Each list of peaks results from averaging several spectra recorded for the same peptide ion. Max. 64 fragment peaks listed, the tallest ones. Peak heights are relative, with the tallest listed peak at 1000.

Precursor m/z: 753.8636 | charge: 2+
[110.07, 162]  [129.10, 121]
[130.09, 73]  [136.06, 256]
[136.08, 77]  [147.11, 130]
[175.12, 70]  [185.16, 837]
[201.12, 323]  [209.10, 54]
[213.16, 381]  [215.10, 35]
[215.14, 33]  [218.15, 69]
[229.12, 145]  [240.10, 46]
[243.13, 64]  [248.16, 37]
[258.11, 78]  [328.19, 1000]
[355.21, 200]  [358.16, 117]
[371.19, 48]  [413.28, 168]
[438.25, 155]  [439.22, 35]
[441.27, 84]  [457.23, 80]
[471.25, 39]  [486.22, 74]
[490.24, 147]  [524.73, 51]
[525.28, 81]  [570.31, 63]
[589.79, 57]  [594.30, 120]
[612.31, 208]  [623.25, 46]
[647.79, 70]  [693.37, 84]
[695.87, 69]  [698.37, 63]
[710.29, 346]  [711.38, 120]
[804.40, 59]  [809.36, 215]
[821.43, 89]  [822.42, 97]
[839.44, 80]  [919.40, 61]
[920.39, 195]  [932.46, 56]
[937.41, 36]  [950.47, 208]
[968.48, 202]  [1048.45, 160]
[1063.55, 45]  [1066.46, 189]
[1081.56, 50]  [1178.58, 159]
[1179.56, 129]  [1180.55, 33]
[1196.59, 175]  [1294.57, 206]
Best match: LVDIEQVSST[+79.9663]HAK
Match probability: 75%
Next best: LVDIEQVSS[+79.9663]THAK [20%]
These differ only in where the modification sits.
From protein: DNA-directed RNA polymerase subunit alpha (rpoA, P0A7Z4); Organism: Escherichia coli
Peaks accounted for (first sequence):
| m/z | ion |
|---|---|
| 328.19 | b3 |
| 185.16 | a2 |
| 213.16 | b2 |
| 710.29 | y6 |
| 201.12 | y2-NH3 |
| 809.36 | y7 |
| 612.31 | y6-H3PO4 |
| 1294.57 | y11 |
| 968.48 | y9-H3PO4 |
| 355.21 | y3 |
| 920.39 | y8-NH3 |
| 1066.46 | y9 |
| 1196.59 | y11-H3PO4 |
| 413.28 | a4 |
| 110.07 | imm H |
| 1048.45 | y9-H2O |
| 438.25 | y4-H3PO4 |
| 229.12 | int(DI) |
| 147.11 | y1 |
| 129.10 | y1-H2O |
| 711.38 | y7-H3PO4 |
| 358.16 | int(DIE) |
| 441.27 | b4 |
| 525.28 | y5-H3PO4 |
| 839.44 | y8-H3PO4 |
| 457.23 | int(VDIE) |
| 258.11 | int(EQ) |
| 486.22 | int(DIEQ) |
| 130.09 | y1-NH3 |
| 647.79 | y11(2+) |
| 218.15 | y2 |
| 243.13 | int(IE) |
| 698.37 | b6 |
| 570.31 | b5 |
| 919.40 | y8-H2O |
| 209.10 | int(HA) |
| 524.73 | y9-H2O(2+) |
| 1081.56 | y10-H3PO4 |
| 371.19 | int(IEQ) |
| 240.10 | int(EQ-H2O) |
| 623.25 | y5 |
| 937.41 | y8 |
| 215.10 | int(VD) |
| 215.14 | int(IE-CO) |

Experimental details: Species of origin: Escherichia coli. The experiment used HCD for fragmentation.